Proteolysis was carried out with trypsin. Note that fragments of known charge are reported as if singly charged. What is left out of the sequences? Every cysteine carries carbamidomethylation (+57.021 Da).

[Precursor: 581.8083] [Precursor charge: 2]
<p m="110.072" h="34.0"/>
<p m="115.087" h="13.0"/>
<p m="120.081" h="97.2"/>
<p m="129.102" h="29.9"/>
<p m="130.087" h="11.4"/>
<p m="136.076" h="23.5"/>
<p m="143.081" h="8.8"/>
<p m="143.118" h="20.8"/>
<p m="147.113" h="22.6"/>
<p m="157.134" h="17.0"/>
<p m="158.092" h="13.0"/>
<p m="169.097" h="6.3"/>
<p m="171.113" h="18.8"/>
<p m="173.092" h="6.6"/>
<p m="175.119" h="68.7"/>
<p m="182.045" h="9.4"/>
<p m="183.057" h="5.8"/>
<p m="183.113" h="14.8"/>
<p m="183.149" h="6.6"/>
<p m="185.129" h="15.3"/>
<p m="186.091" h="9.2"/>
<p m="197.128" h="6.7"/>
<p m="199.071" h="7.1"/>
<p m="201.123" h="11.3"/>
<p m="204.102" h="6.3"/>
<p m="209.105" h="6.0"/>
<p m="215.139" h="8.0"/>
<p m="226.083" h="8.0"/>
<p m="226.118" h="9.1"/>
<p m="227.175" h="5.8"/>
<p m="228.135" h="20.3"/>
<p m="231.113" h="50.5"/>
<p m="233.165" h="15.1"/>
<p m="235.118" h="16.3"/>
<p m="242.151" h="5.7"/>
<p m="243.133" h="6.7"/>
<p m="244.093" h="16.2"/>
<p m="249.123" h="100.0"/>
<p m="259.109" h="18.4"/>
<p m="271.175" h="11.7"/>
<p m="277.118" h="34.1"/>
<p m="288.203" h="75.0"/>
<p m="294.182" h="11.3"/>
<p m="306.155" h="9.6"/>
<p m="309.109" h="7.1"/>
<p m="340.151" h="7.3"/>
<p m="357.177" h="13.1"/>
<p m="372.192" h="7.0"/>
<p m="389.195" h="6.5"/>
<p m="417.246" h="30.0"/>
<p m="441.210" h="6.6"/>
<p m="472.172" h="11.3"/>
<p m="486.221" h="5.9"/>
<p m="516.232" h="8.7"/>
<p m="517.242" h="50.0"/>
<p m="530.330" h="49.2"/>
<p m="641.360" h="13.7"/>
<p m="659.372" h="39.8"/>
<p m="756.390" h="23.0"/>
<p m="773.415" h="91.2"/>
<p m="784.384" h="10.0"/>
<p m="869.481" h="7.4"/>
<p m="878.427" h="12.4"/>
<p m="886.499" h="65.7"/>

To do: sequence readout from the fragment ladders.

Neutral precursor mass: 1161.602 Da, from m/z 581.8083 at charge 2+.

y ladder, read from the C-terminal end, beginning with water plus a proton (19.018):
y1 175.119: +156.101 = R
y2 288.203: +113.084 = L/I
y3 417.246: +129.043 = E
y4 530.330: +113.084 = L/I
y5 659.372: +129.042 = E
y6 773.415: +114.043 = N
y7 886.499: +113.084 = L/I
Delta mass, final y ion to intact peptide (MH+): 276.11 = a gap that may be E + F (this step gives no order)

These steps get as far as [gap 276.11]LNELELR, leaving the gaps open. Leu and Ile weigh the same, so both are written L.

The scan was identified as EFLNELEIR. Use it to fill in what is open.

276.11: EF, 276.111 by calculation
The peptide's calculated mass is 1161.603 Da.

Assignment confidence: 99%
Assignments: y1 at 175.119, y2 at 288.203, y3 at 417.246, y4 at 530.330, y5 at 659.372, y6 at 773.415, y7 at 886.499, b2 at 277.118, y1-NH3 at 158.092, y2-NH3 at 271.175, y5-H2O at 641.360, y6-NH3 at 756.390, b2-H2O at 259.109, b3-H2O at 372.192, a2 at 249.123, int(EL-CO) at 215.139, int(NE-H2O) at 226.083, int(LN) at 228.135, int(EL) at 243.133, int(NE) at 244.093, int(LNE) at 357.177, int(NELE) at 486.221, immonium F at 120.081